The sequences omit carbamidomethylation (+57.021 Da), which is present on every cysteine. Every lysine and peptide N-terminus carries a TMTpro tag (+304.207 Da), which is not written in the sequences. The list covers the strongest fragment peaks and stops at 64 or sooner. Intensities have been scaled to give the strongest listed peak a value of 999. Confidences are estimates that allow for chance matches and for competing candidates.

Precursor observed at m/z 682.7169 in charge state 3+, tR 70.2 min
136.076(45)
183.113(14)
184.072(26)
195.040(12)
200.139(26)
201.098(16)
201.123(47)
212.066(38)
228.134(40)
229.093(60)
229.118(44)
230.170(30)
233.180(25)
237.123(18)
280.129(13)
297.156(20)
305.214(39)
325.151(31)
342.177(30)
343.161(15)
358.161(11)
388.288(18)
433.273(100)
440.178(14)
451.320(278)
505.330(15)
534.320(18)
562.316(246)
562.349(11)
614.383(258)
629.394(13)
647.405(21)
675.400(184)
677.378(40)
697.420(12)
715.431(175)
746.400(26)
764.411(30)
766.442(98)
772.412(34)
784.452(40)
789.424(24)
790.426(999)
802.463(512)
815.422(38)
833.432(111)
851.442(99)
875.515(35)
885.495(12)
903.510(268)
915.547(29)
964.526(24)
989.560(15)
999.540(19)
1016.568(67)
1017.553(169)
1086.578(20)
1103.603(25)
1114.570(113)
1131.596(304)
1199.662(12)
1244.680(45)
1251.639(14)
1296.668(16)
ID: QELDINNISTYK
Certainty: 0.99
Could also be: none found
Modified residues: only the fixed ones; Calculated monoisotopic mass: 2045.1290 Da; Explained intensity: 83%; From protein: Calbindin (Calb1, P07171); Position in protein: 224-235; Species: Rattus norvegicus; Observed mass: 2045.129 Da; Order taken from the database: none
Fragment matches: b4 790.426 | y4 802.463 | b7 1131.596 | y1 451.320 | b5 903.510 | y2 614.383 | b2 562.316 | b3 675.400 | y3 715.431 | b6 1017.553 | b7-17 1114.570 | b1 433.273 | int. NN 229.093 | int. IS 201.123 | b8 1244.680 | Y immonium 136.076 | int. LD 229.118 | y4-18 784.452 | int. IN 228.134 | cleaved tag 305.214 | a5 875.515 | b4-18 772.412 | int. INN 342.177 | y5 915.547 | int. IN-28 200.139 | a7 1103.603 | a3 647.405 | b6-18 999.540 | a2 534.320 | int. NN-28 201.098 | int. DIN 343.161 | a6 989.560 | int. IS-18 183.113 | y3-18 697.420 | b5-18 885.495 | int. ELD 358.161

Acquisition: This one is from Rattus norvegicus. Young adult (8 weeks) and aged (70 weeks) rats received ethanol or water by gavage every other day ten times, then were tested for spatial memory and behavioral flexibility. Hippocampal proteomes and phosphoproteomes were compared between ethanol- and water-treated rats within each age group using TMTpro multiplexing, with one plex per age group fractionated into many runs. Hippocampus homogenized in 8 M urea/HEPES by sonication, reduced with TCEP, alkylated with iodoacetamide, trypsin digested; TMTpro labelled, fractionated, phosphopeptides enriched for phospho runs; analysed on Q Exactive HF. Sample conditions: material: hippocampus; time: aged (70 weeks old at start); tmt mix: ethanol gavage and water gavage rats; fraction: 1. The digestion used trypsin. MS/MS acquired on Q Exactive HF.